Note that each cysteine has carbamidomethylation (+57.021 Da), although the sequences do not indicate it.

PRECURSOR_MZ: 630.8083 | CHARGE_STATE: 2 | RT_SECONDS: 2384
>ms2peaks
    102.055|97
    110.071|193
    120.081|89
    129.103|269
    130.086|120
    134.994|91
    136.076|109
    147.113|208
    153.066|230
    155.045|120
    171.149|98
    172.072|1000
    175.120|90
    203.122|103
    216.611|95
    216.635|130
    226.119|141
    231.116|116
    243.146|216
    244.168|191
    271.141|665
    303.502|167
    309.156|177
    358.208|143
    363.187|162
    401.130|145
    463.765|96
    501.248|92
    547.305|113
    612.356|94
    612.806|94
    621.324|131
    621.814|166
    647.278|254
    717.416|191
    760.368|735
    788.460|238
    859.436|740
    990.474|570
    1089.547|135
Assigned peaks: immonium E (102.055); y1-H2O+ (129.103); y1-NH3+ (130.086); y1+ (147.113); b2-NH3+ (155.045); b2+ (172.072); internal VM-CO (203.122); internal VM (231.116); a3+ (243.146); y2+ (244.168); b3+ (271.141); y3+ (358.208); b5+ (501.248); y5+ (647.278); y6+ (760.368); y7+ (859.436); y8+ (990.474); y9+ (1089.547)
Top candidate: GNVMVICENPK
Confidence in the match: 0.99
Modifications: only the fixed ones
Monoisotopic mass: 1259.6002 Da
Precursor mass error: +1.4 ppm
Intensity explained: 65%
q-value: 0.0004
Observed mass: 1259.602 Da
Residues the ladder does not order: G1-N2, C7-E8

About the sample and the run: The analysed material came from Cohnella sp. Recorded for this sample: strain: 56 VKM B-36720; genome: JAZDQE000000000; material: culture supernatant (secretome); extract: in-gel tryptic digest. Enzyme used for proteolysis: trypsin. Run on Q Exactive HF, fragmented with HCD.